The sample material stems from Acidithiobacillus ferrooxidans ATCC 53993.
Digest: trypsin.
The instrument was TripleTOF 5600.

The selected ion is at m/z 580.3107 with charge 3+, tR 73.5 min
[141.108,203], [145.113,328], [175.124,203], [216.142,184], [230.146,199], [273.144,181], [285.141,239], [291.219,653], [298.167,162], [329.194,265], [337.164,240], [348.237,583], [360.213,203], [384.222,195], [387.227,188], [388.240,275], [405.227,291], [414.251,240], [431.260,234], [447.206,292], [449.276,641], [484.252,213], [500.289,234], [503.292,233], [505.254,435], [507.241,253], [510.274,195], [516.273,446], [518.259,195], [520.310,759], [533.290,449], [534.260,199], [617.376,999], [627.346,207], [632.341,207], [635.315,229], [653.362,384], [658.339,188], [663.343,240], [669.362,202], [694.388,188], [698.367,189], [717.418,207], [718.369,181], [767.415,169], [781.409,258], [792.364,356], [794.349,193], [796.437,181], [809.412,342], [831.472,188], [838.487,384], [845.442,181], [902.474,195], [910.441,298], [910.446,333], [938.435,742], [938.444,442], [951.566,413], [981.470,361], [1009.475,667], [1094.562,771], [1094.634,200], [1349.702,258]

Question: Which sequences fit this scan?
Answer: [iTRAQ4plex]-MTRFEEALPATGK[iTRAQ4plex]
How sure: very strong
Competing matches: none close

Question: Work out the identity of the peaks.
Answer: 291.22 y1 | 348.24 y2 | 449.28 y3 | 617.38 y5 | 533.29 b3 | 809.41 b5 | 938.44 b6 | 1009.48 b7 | 505.25 b7++ | 216.14 y3-H2O++ | 503.29 y4-NH3 | 516.27 b3-NH3 | 663.34 b4-NH3 | 405.23 int(TRF)

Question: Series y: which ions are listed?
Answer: y1, y2, y3 and y5.

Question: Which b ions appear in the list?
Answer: b3, b5, b6 and b7.